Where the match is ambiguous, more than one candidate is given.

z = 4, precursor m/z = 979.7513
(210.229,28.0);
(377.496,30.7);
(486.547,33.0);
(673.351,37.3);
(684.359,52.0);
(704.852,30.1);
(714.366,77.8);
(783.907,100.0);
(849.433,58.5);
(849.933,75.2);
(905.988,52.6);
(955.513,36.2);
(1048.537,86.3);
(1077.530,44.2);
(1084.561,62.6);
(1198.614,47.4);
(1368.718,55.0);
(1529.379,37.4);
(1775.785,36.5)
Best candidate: AKDTFGASEGLPAYLEVAGEVLMGAAPEGELKPGQAWR - 0.60
Ions assigned: y6 (714.366), y12 2+ (684.359), y15 2+ +GAA (783.907), y16 2+ +M (849.433), y17 2+ +L (905.988), y18 2+ +V (955.513), y20 2+ +GE (1048.537), b11 (1077.530), b14 2+ +PAY (704.852), y16 2+ M+1 (849.933)

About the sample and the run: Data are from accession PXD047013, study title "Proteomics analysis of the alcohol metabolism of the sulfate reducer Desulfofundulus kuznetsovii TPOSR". Species of origin: Desulfofundulus sp. TPOSR. Conditions of this sample: strain: TPOSR (DSM 110707); genome: GCF_011393055.1; material: cells; treatment: lactate (20 mM) as electron donor; time: mid-exponential phase. Digest: trypsin. Spectra were recorded on Orbitrap Exploris 480 using HCD fragmentation.